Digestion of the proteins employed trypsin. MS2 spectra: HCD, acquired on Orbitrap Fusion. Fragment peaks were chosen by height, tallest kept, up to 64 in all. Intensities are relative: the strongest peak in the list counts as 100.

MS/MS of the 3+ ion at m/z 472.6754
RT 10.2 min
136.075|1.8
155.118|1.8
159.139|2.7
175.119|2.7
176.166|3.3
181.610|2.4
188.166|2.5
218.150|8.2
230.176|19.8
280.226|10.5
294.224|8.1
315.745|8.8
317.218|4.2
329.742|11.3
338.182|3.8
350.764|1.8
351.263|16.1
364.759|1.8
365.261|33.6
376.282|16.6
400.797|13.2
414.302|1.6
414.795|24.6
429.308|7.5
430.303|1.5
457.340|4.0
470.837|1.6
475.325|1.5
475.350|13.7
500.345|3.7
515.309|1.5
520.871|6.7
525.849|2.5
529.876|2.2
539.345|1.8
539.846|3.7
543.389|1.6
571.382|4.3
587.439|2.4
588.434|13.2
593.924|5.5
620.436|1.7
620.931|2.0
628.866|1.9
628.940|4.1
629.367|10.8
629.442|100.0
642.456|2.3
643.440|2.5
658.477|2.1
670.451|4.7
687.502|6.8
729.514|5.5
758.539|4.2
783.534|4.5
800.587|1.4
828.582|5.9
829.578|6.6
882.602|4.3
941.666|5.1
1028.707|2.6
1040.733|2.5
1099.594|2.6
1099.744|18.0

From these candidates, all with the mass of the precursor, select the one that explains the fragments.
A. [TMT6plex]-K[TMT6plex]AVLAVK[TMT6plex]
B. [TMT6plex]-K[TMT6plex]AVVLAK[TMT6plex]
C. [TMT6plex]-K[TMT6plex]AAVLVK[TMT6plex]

(C)
The b and y ions that match come to 10 for A, 8 for B and 16 for C.

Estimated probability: 99%
Marked peaks:
mz,ion
376.282,y1
475.350,y2
588.434,y3
687.502,y4
758.539,y5
829.578,y6
587.439,b1
294.224,b1(2+)
658.477,b2
329.742,b2(2+)
729.514,b3
365.261,b3(2+)
828.582,b4
414.795,b4(2+)
941.666,b5
1040.733,b6
520.871,b6(2+)
457.340,y2-H2O
800.587,a4